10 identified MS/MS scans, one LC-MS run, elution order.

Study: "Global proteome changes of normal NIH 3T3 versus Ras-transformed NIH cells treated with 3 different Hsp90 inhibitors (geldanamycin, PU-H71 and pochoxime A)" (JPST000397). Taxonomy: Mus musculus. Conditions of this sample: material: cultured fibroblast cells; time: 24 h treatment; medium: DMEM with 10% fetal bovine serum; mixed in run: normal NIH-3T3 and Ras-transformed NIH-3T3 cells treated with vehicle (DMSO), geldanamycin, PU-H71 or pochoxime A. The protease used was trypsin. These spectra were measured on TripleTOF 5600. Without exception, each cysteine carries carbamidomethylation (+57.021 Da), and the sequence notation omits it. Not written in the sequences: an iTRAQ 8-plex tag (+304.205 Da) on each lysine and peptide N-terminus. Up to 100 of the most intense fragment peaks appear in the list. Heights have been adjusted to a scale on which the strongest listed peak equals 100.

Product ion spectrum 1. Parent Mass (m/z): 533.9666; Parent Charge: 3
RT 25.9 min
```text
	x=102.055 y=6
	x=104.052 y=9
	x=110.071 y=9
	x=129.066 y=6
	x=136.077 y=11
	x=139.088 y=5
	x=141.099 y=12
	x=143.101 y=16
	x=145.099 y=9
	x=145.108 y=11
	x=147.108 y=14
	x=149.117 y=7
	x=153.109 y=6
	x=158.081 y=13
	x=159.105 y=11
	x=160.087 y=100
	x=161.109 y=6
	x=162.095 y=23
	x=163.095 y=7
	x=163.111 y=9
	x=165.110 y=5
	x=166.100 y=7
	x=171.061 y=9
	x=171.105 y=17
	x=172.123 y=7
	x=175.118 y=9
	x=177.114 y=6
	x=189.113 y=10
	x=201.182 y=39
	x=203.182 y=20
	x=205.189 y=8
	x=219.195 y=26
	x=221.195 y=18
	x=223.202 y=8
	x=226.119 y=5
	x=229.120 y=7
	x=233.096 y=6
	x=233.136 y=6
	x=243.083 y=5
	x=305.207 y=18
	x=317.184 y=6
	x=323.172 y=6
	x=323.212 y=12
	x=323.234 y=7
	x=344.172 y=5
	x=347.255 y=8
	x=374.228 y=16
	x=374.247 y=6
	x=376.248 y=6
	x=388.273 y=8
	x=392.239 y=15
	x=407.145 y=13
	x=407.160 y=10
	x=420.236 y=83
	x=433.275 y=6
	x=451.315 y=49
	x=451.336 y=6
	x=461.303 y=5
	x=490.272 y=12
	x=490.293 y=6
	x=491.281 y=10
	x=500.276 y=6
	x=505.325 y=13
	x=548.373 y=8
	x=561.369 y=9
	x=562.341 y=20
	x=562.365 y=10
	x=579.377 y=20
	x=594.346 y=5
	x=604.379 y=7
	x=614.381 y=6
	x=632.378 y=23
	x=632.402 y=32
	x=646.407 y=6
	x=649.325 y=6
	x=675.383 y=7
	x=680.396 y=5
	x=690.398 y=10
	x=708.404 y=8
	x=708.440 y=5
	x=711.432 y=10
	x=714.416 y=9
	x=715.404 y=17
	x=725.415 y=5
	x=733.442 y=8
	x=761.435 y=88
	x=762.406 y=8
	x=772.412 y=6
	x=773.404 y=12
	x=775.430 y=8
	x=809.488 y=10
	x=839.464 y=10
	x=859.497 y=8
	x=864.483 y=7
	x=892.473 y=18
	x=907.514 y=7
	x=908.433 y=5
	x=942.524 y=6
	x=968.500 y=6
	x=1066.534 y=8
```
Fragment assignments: [(451.315, "y1 +K"), (579.377, "y2 +Q"), (839.464, "y4 +ME"), (968.500, "y5 +E"), (420.236, "b1 +D"), (632.402, "b3 +LV"), (761.435, "b4 +E"), (892.473, "b5 +M"), (561.369, "y2-H2O"), (562.341, "y2-NH3"), (690.398, "y3-H2O"), (614.381, "b3-H2O"), (392.239, "a1"), (505.325, "a2"), (733.442, "a4"), (864.483, "a5"), (102.055, "immonium E"), (104.052, "immonium M")]
Best match: DLVEMEQK - high, 99%
Protein match: Golgb1 protein (Golgb1, B2RWW2); Residues: 2692-2699

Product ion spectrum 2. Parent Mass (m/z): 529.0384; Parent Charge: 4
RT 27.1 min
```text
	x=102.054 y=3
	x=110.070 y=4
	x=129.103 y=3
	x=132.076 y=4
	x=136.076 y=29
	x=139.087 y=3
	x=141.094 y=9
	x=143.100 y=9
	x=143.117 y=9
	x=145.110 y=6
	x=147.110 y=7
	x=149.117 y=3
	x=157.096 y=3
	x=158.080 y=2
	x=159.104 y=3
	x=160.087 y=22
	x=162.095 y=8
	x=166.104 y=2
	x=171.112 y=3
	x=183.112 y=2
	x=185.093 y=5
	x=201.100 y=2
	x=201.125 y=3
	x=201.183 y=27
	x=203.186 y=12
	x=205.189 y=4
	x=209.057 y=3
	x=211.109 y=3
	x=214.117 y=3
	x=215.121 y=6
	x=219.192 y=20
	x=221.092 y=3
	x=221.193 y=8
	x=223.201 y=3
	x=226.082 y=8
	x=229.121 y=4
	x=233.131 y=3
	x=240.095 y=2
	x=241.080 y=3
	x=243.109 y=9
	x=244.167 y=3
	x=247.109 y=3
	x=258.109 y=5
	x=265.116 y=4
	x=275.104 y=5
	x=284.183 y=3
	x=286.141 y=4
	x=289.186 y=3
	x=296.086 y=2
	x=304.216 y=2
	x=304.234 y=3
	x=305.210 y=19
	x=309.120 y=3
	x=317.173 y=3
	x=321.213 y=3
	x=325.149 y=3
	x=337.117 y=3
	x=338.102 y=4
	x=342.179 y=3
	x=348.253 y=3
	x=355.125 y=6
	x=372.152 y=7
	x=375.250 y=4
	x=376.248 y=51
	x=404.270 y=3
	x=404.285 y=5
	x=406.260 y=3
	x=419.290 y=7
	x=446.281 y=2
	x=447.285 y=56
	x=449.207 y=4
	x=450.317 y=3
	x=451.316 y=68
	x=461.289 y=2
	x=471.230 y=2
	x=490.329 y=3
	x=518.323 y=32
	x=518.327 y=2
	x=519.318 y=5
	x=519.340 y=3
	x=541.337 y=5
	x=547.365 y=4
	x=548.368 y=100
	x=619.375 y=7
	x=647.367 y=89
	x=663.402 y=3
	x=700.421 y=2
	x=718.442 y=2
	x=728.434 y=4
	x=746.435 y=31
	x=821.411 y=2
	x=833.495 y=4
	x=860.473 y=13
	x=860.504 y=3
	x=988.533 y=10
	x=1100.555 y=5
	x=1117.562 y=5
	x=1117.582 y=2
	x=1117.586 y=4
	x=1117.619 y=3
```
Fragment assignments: [(451.316, "y1 +K"), (548.368, "y2 +P"), (663.402, "y3 +D"), (833.495, "y5 +GL"), (376.248, "b1 +A"), (447.285, "b2 +A"), (518.323, "b3 +A"), (647.367, "b4 +E"), (746.435, "b5 +V"), (860.473, "b6 +N"), (988.533, "b7 +Q"), (1117.582, "b8 +E"), (1100.555, "b8-NH3"), (348.253, "a1"), (419.290, "a2"), (490.329, "a3"), (718.442, "a5"), (143.117, "GL-CO internal"), (171.112, "GL internal"), (214.117, "VN internal"), (221.092, "YG internal"), (243.109, "NQ internal"), (258.109, "QE internal"), (286.141, "GLD internal"), (342.179, "VNQ internal"), (372.152, "NQE internal"), (102.054, "immonium E"), (136.076, "immonium Y"), (305.210, "tag ion")]
Best match: AAAEVNQEYGLDPK - high, 99%
Protein match: Fumarate hydratase, mitochondrial (Fh, P97807); Residues: 99-112

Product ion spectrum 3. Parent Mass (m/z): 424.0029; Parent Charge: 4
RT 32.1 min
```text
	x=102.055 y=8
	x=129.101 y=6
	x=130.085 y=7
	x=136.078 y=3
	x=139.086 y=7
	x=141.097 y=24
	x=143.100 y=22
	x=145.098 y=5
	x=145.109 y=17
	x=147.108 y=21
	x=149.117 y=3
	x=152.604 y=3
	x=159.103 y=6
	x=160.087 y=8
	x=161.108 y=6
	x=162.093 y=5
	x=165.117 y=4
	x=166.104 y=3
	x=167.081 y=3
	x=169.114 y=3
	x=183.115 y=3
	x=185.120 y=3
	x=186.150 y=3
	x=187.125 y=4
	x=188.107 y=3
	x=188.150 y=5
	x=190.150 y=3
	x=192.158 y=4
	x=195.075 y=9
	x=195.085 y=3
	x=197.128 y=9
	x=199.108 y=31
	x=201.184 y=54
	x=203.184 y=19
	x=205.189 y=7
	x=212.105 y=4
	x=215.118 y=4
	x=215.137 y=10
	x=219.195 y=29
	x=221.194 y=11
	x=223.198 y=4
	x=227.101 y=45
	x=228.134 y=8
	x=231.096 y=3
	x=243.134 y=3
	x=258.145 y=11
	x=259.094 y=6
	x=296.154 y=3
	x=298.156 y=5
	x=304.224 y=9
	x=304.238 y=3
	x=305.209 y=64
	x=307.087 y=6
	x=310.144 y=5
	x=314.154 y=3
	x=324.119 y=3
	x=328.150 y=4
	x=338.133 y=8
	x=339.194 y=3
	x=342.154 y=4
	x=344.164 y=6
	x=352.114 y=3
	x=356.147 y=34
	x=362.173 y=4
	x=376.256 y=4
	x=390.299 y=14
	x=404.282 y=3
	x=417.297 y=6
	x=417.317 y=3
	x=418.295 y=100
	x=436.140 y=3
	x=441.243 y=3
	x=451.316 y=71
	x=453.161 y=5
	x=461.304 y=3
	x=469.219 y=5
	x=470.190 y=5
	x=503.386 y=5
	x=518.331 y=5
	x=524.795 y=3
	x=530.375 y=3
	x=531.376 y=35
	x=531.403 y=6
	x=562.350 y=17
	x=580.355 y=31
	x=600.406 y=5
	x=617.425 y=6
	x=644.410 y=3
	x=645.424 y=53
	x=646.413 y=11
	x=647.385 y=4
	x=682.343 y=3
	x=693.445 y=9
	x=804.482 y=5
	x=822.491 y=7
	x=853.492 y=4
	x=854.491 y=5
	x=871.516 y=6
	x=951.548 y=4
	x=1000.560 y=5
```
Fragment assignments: [(451.316, "y1 +K"), (580.355, "y2 +E"), (693.445, "y3 +I"), (822.491, "y4 +E"), (524.795, "y6 2+ +PE"), (418.295, "b1 +I"), (531.376, "b2 +L"), (645.424, "b3 +N"), (871.516, "b5 +PE"), (1000.560, "b6 +E"), (562.350, "y2-H2O"), (804.482, "y4-H2O"), (853.492, "b5-H2O"), (854.491, "b5-NH3"), (390.299, "a1"), (503.386, "a2"), (617.425, "a3"), (338.133, "PEE-H2O internal"), (356.147, "PEE internal"), (470.190, "NPEE internal"), (102.055, "immonium E")]
Best match: ILNPEEIEK - high, 99%
Protein match: Proteasome subunit alpha type-7 (Psma7, Q9Z2U0); Residues: 219-227

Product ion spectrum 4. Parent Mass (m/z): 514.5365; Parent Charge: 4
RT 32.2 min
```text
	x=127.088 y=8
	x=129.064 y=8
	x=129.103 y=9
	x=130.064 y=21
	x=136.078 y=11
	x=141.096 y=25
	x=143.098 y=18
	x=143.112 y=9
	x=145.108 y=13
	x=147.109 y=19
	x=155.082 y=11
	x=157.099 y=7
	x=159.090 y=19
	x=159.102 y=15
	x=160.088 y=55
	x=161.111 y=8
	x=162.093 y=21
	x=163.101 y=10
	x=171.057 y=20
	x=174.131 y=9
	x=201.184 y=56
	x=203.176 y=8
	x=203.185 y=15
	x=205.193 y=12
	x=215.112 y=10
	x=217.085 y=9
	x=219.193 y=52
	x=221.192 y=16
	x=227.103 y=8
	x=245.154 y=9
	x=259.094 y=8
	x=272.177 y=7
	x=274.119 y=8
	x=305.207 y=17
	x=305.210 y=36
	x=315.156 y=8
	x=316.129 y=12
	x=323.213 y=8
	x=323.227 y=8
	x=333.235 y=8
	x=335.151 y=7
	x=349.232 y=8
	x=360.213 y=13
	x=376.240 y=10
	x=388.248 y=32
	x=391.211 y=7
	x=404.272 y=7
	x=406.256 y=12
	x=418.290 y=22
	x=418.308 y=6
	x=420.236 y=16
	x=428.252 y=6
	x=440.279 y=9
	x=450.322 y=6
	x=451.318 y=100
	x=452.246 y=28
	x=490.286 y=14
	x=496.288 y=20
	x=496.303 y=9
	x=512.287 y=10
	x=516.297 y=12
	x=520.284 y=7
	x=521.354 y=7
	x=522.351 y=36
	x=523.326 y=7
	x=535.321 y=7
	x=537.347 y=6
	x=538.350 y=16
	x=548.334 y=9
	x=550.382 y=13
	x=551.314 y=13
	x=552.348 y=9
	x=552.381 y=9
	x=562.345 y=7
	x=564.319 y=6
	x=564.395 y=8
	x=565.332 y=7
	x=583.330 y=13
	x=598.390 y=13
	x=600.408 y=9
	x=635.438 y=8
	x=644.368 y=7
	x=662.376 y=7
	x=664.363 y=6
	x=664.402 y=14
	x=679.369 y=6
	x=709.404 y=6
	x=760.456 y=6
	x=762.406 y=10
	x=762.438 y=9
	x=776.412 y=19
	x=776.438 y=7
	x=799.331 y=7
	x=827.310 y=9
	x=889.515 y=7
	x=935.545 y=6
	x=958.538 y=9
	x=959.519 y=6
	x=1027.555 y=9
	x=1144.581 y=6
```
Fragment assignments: [(451.318, "y1 +K"), (522.351, "y2 +A"), (635.438, "y3 +I"), (406.256, "b1 +T"), (662.376, "b3 +QQ"), (776.412, "b4 +N"), (889.515, "b5 +L"), (644.368, "b3-H2O"), (958.538, "b6-H2O"), (959.519, "b6-NH3"), (159.090, "immonium W"), (305.210, "tag ion")]
Best match: TQQNLSWEEIAK - high, 99%
Protein match: 2-methoxy-6-polyprenyl-1,4-benzoquinol methylase, mitochondrial (Coq5, Q9CXI0); Residues: 142-153

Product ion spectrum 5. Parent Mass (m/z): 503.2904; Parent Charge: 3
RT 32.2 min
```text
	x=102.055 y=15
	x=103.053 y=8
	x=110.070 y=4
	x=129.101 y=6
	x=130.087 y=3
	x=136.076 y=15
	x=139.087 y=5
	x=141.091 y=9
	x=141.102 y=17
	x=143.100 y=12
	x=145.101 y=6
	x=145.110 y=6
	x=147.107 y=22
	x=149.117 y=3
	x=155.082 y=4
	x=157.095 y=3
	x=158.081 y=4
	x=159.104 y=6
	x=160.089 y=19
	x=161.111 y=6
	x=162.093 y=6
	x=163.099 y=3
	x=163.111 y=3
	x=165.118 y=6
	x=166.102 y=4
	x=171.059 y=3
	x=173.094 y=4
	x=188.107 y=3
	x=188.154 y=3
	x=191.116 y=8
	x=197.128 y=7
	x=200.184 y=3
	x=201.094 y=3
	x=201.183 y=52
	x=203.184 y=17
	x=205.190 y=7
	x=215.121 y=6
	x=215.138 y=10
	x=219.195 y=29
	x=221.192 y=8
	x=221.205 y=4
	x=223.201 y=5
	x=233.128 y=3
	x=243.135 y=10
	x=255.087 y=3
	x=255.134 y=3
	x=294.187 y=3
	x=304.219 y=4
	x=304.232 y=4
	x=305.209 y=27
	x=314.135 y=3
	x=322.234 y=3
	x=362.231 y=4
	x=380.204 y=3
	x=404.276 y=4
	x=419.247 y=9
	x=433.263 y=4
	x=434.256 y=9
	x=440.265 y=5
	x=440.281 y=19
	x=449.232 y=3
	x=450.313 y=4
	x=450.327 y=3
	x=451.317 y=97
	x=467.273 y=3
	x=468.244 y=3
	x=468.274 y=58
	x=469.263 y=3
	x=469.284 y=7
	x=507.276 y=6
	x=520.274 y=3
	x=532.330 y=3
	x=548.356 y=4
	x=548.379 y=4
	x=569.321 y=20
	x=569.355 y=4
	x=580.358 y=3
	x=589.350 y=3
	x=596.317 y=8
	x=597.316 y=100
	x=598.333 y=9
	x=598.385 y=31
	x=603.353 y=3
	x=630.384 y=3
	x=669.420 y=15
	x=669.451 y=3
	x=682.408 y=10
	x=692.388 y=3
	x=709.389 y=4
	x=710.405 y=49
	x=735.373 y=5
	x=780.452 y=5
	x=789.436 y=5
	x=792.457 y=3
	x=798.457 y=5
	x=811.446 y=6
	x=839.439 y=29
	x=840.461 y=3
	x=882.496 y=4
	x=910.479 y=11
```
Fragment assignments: [(451.317, "y1 +K"), (598.385, "y2 +F"), (669.420, "y3 +A"), (798.457, "y4 +E"), (468.274, "b1 +Y"), (597.316, "b2 +E"), (710.405, "b3 +L"), (839.439, "b4 +E"), (910.479, "b5 +A"), (780.452, "y4-H2O"), (692.388, "b3-H2O"), (440.281, "a1"), (569.321, "a2"), (682.408, "a3"), (811.446, "a4"), (215.138, "EL-CO internal"), (243.135, "EL internal"), (102.055, "immonium E"), (136.076, "immonium Y"), (305.209, "tag ion")]
Best match: YELEAFK - high, 99%
Protein match: Hsp90 co-chaperone Cdc37 (Cdc37, Q61081); Residues: 255-261

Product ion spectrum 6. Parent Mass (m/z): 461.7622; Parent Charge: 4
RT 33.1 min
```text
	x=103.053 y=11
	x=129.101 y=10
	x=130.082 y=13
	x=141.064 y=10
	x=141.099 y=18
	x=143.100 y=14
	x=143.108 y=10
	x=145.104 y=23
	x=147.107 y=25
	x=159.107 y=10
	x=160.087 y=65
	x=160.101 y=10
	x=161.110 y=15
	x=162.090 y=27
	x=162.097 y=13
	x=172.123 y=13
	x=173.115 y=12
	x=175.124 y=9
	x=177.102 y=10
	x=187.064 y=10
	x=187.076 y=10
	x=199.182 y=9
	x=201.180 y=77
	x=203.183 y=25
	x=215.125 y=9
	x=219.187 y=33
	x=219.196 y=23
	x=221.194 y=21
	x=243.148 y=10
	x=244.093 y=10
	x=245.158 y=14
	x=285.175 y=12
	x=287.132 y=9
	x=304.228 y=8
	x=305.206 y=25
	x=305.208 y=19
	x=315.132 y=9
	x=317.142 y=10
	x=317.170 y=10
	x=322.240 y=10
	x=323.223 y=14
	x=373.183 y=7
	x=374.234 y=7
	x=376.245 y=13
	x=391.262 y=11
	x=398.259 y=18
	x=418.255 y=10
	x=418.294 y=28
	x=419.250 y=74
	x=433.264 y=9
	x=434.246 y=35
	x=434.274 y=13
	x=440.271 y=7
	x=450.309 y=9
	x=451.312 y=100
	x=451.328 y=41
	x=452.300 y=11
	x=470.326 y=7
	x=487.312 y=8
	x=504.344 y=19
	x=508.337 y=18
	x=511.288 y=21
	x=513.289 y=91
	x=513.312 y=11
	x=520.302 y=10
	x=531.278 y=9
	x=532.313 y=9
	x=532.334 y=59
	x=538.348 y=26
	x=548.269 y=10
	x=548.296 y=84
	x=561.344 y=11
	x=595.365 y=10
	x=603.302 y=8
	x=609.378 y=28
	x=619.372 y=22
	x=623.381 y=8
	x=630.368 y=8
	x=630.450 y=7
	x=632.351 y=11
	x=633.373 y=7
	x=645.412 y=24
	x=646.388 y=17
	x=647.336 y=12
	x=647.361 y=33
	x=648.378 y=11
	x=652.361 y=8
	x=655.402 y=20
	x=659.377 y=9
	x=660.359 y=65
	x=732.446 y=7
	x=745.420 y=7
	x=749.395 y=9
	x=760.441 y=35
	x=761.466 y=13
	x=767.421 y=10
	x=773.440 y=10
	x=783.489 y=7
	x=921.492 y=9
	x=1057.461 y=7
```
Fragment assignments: [(451.312, "y1 +K"), (508.337, "y2 +G"), (595.365, "y3 +S"), (767.421, "y5 +DG"), (419.250, "b1 +N"), (532.334, "b2 +I"), (645.412, "b3 +L"), (749.395, "y5-H2O"), (391.262, "a1"), (504.344, "a2"), (305.208, "tag ion")]
Best match: NILVFGEDGSGK - high, 99%
Protein match: Cytoplasmic dynein 1 light intermediate chain 2 (Dync1li2, Q6PDL0); Residues: 56-67

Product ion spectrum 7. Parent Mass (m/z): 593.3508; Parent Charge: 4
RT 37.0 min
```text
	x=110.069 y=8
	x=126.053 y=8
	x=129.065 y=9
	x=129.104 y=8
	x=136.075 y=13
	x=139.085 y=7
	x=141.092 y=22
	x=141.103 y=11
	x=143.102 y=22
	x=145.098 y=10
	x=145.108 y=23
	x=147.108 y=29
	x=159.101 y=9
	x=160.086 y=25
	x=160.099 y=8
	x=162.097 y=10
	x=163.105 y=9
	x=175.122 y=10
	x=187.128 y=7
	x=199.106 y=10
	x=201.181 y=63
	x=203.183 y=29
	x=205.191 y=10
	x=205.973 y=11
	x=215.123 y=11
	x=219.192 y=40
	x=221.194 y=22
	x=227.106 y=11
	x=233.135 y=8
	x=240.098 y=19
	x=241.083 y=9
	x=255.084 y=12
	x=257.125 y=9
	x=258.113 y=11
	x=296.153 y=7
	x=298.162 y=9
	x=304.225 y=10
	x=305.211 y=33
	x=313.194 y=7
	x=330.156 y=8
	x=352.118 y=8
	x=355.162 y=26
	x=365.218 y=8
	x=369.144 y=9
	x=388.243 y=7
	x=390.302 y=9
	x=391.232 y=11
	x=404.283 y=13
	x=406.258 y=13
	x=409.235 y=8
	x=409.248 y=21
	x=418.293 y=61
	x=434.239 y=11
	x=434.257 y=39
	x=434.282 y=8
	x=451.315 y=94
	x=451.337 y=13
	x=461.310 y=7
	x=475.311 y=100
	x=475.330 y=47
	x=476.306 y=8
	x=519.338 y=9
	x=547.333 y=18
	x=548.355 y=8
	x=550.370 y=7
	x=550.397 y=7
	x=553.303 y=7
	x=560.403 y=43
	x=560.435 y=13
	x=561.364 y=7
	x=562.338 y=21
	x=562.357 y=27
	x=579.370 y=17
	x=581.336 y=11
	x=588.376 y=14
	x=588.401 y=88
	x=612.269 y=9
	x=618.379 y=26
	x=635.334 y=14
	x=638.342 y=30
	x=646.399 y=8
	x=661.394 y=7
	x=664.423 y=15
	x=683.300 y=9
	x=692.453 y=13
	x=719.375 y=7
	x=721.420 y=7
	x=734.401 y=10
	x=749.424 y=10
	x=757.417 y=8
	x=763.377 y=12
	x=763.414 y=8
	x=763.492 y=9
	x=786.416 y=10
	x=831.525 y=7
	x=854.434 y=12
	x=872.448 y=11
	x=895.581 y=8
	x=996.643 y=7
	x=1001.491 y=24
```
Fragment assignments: [(451.315, "y1 +K"), (579.370, "y2 +Q"), (692.453, "y3 +L"), (763.492, "y4 +A"), (418.293, "b1 +L"), (475.311, "b2 +G"), (588.401, "b3 +L"), (895.581, "b6 +PPL"), (996.643, "b7 +T"), (434.282, "y1-NH3"), (561.364, "y2-H2O"), (562.357, "y2-NH3"), (786.416, "y11-NH3 2+"), (390.302, "a1"), (560.403, "a3"), (365.218, "GLPP internal"), (635.334, "PPLTPE internal"), (305.211, "tag ion")]
Best match: LGLPPLTPEQQEALQK - high, 99%
Protein match: Poly(U)-binding-splicing factor PUF60 (Puf60, Q3UEB3); Residues: 59-74

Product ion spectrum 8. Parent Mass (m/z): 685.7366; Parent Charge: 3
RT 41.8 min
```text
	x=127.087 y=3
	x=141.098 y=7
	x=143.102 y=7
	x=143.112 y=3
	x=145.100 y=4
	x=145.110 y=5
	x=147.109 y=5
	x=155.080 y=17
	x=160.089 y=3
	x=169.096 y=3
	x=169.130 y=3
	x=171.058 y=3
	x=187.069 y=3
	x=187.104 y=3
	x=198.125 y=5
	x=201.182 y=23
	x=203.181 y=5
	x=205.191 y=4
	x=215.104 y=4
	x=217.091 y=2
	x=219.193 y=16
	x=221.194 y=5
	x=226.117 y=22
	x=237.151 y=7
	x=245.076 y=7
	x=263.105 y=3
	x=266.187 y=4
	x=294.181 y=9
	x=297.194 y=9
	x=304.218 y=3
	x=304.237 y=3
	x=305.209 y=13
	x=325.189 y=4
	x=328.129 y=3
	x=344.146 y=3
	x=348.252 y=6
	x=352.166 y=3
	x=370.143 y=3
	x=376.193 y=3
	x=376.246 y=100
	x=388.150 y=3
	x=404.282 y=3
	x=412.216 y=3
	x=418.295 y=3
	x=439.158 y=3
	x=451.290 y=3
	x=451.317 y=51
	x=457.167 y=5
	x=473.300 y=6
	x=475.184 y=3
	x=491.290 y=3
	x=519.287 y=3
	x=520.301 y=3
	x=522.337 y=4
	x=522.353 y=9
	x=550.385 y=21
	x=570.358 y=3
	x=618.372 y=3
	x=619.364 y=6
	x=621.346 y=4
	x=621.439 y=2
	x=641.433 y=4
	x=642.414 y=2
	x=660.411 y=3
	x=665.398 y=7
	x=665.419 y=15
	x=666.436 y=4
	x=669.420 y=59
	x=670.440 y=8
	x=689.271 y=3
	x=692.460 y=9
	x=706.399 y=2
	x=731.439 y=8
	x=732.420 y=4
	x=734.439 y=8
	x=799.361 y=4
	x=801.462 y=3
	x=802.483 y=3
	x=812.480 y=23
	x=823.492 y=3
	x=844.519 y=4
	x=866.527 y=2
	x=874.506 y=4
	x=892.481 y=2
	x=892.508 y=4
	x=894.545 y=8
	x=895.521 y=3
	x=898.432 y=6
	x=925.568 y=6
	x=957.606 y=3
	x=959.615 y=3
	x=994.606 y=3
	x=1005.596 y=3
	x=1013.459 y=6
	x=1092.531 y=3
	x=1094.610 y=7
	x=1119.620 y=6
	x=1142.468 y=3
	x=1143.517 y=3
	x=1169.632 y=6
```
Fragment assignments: [(451.317, "y1 +K"), (522.353, "y2 +A"), (692.460, "y4 +GL"), (520.301, "b2 +TN"), (621.346, "b3 +T"), (734.439, "b4 +I"), (892.508, "b6 +GT"), (1005.596, "b7 +L"), (1119.620, "b8 +N"), (874.506, "b6-H2O")]
Best match: TNTIGTLNMLGLAK - fairly high, 90%
Protein match: UDP-glucuronic acid decarboxylase 1 (Uxs1, Q91XL3); Residues: 178-191

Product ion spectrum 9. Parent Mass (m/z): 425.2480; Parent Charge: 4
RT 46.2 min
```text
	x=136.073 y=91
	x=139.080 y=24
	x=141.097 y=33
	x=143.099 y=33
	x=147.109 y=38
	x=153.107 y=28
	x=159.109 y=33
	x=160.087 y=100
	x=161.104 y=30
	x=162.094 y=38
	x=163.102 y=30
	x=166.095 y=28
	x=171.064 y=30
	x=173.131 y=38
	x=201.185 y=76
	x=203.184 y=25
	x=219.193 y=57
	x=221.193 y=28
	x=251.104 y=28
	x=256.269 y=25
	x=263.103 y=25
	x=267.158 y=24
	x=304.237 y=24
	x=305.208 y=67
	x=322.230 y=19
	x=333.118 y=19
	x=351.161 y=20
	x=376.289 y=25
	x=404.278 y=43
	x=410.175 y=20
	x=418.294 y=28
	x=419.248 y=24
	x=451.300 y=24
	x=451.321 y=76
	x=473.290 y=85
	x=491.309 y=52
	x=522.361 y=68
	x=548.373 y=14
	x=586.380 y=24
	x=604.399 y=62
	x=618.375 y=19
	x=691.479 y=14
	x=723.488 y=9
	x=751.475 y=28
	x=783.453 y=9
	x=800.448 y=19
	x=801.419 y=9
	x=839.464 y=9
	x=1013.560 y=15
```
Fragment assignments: [(451.321, "y1 +K"), (522.361, "y2 +A"), (800.448, "y4 +DY"), (404.278, "b1 +V"), (491.309, "b2 +S"), (604.399, "b3 +I"), (751.475, "b4 +F"), (1013.560, "b6 +FD"), (586.380, "b3-H2O"), (376.289, "a1"), (410.175, "FFD internal")]
Best match: VSIFFDYAK - high, 99%
Protein match: V-type proton ATPase subunit H (Atp6v1h, Q8BVE3); Residues: 108-116

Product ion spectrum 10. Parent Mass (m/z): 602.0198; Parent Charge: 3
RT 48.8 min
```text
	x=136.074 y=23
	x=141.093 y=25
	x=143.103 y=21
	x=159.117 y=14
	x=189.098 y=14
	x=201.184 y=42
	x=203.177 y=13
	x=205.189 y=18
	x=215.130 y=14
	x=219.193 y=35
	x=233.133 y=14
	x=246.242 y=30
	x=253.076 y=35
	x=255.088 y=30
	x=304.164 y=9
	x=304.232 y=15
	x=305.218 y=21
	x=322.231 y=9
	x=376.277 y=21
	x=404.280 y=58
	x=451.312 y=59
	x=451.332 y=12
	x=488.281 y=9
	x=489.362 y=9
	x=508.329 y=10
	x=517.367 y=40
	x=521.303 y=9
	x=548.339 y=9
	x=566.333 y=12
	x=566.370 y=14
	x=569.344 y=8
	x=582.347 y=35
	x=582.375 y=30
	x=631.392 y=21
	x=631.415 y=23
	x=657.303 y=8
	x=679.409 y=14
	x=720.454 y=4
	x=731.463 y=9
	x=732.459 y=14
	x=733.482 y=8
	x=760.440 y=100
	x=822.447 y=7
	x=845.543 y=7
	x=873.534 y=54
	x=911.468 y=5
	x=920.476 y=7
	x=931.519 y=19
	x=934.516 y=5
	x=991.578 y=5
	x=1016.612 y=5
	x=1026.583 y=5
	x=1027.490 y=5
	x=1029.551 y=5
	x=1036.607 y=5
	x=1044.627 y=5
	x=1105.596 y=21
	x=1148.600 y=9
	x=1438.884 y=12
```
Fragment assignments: [(451.312, "y1 +K"), (582.347, "y2 +M"), (931.519, "y5 +YSV"), (1044.627, "y6 +L"), (404.280, "b1 +V"), (517.367, "b2 +L"), (631.415, "b3 +N"), (760.440, "b4 +E"), (873.534, "b5 +L"), (1036.607, "b6 +Y"), (1026.583, "y6-H2O"), (489.362, "a2"), (732.459, "a4"), (845.543, "a5"), (136.074, "immonium Y")]
Best match: VLNELYSVMK - high, 99%
Protein match: SLIT-ROBO Rho GTPase-activating protein 2 (Srgap2, Q91Z67); Residues: 156-165